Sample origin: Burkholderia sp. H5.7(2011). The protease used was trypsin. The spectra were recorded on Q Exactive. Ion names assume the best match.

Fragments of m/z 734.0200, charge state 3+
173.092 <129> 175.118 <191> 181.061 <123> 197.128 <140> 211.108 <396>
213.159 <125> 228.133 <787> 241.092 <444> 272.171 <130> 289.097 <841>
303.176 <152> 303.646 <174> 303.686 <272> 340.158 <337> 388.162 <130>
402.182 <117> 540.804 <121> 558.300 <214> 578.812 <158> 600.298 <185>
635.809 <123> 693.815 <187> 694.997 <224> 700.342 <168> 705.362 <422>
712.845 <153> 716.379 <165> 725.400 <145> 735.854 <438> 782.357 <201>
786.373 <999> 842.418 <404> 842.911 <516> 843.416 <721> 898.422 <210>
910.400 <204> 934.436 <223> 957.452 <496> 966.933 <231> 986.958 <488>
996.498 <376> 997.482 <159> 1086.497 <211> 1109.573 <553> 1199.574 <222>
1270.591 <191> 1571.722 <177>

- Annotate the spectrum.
  y1 +R at 175.12, y2 +P at 272.17, y6 at 558.30, y7 +F at 705.36, y8 +H at 842.42, y9 +D at 957.45, y10 +E at 1086.50, y11 +L at 1199.57, y11++ at 600.30, y12++ +A at 635.81, y13++ +E at 700.34, y14++ +A at 735.85, y15 +T at 1571.72, y15++ at 786.37, y16++ +I at 842.91, y18++ +C[+57.0215]Q at 986.96, b2 +VQ at 228.13, b3 +C[+57.0215] at 388.16, y17-NH3++ at 898.42, b2-NH3 at 211.11, int. TA at 173.09, int. QC[+57.0215] at 289.10, int. C[+57.0215]QI at 402.18, y16++ isotope at 843.42

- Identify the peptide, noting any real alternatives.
  VQC[+57.0215]QITAEALEDHFGAASPR (confidence 0.99)

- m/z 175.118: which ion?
  Ion: y1. m/z: 175.118. Corresponds to the last residue (R), charge 1+.

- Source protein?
  DUF1488 domain-containing protein (C5615_23945, A0A2S8IKP3, Burkholderia cepacia), residues 30 to 49; the same sequence is also encoded elsewhere (other genes: 3).

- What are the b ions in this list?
  b2 and b3.

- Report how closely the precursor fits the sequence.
  Calc. m/z 734.0199, error +0.1 ppm.